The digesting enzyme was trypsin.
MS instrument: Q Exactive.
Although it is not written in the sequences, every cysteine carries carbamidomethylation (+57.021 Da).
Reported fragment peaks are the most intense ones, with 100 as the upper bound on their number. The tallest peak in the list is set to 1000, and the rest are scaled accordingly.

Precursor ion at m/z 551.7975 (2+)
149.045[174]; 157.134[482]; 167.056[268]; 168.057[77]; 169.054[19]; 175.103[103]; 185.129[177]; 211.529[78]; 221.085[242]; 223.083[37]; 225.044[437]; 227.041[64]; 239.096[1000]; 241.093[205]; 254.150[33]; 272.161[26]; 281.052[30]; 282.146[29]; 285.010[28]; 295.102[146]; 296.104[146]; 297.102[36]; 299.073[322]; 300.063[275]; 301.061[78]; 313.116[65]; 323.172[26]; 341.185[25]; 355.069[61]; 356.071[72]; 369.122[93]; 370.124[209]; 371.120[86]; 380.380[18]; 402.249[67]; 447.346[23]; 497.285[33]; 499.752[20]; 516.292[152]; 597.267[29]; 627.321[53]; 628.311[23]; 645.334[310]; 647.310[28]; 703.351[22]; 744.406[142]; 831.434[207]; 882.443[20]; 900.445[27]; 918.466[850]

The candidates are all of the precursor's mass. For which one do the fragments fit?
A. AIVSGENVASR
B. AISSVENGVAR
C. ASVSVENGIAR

Answer: B
Matches among the b and y ions: 2 for A, 9 for B and 0 for C.

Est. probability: 99%
Identified fragments: {"157.134": "a2", "185.129": "b2", "254.150": "b3-H2O", "272.161": "b3", "323.172": "y6²⁺", "341.185": "b4-H2O", "402.249": "y4", "516.292": "y5", "627.321": "y6-H2O", "628.311": "y6-NH3", "645.334": "y6", "744.406": "y7", "831.434": "y8", "918.466": "y9"}